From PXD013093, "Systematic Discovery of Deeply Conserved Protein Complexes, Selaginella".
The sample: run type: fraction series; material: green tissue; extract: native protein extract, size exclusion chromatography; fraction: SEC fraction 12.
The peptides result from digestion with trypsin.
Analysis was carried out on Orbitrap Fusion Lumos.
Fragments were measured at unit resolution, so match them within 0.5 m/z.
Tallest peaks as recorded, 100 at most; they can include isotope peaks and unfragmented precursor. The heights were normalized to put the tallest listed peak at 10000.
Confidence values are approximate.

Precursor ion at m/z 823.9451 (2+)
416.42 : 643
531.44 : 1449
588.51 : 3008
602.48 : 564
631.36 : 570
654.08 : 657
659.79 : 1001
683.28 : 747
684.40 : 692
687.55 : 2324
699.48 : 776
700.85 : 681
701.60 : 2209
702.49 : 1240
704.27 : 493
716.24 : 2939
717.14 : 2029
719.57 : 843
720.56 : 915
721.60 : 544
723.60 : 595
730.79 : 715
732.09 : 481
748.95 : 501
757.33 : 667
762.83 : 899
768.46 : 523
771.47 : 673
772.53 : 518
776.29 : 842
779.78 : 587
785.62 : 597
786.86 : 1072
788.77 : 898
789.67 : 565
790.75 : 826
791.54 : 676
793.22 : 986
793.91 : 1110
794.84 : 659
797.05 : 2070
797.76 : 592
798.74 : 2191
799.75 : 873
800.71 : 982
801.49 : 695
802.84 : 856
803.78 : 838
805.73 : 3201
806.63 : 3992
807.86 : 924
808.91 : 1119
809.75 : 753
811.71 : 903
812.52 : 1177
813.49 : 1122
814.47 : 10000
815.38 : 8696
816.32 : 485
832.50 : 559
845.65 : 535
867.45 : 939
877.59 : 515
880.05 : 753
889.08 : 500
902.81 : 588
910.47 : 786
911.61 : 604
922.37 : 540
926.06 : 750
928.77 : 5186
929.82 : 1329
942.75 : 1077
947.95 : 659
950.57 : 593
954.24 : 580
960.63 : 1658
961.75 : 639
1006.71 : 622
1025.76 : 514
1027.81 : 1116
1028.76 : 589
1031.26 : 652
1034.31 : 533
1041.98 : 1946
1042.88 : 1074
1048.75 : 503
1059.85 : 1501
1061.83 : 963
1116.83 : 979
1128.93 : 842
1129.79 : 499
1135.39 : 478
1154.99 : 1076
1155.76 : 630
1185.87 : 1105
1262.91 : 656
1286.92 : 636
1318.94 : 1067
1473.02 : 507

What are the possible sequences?
VFNTGTVLQVGDGIAR
Chance of being right: 0.99

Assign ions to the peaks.
precursor-H2O++ at 814.47, y9 at 928.77, y6 at 588.51, y7 at 687.55, b9 at 960.63, b10 at 1059.85, y5 at 531.44, y9 iso1 at 929.82, y10 at 1027.81, y12 at 1185.87, b9-H2O at 942.75, b11 at 1116.83, b7 at 719.57, y11 at 1128.93, y4 at 416.42, b9 iso1 at 961.75, y13 at 1286.92, y10 iso1 at 1028.76, b6-H2O at 602.48, b15 at 1473.02, y11 iso1 at 1129.79

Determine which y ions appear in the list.
y4, y5, y6, y7, y9, y10, y11, y12 and y13.

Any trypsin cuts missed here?
Zero.